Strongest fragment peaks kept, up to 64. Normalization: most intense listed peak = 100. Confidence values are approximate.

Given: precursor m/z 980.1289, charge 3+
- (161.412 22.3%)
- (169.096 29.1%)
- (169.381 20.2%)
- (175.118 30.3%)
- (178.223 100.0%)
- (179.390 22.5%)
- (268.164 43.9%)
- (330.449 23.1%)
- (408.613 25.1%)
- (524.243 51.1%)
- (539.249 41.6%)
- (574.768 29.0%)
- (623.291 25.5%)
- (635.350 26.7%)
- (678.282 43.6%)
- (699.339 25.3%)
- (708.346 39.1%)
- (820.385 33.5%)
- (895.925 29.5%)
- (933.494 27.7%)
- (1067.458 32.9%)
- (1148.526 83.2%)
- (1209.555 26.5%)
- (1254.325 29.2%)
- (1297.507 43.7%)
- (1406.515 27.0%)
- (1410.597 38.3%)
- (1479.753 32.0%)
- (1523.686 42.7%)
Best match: ADAPEGHLSQAAPAVLLDDGEDIEYADR, high
Mods: none; Elemental formula: C125H192N34O48; Calculated monoisotopic mass: 2937.3628 Da; Explained intensity: 60%; Bond coverage: 10 of 27; Neutral mass: 2937.365 Da
Identified fragments: {"y1 +R": 175.118, "y4 +YAD": 524.243, "y9": 1067.458, "y11 +DD": 1297.507, "y12 +L": 1410.597, "y13 +L": 1523.686, "y16²⁺ +PAV": 895.925, "b7": 678.282, "b11²⁺": 539.249, "b12 +A": 1148.526, "b12²⁺": 574.768, "b13²⁺ +P": 623.291, "b15²⁺ +AV": 708.346, "b15-H2O²⁺": 699.339, "AP internal": 169.096, "PAV internal": 268.164}

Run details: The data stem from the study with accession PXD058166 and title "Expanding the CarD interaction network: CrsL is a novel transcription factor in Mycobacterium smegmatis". Source species: Mycolicibacterium smegmatis. Sample conditions: material: cells; genotype: wild type (untagged); time: stationary phase (24 h); medium: Middlebrook 7H9 with 0.2% glycerol and 0.05% Tween 80; extract: anti-FLAG immunoprecipitation eluate. Enzymatic digestion was performed using trypsin. Setup: Orbitrap Fusion Lumos, HCD.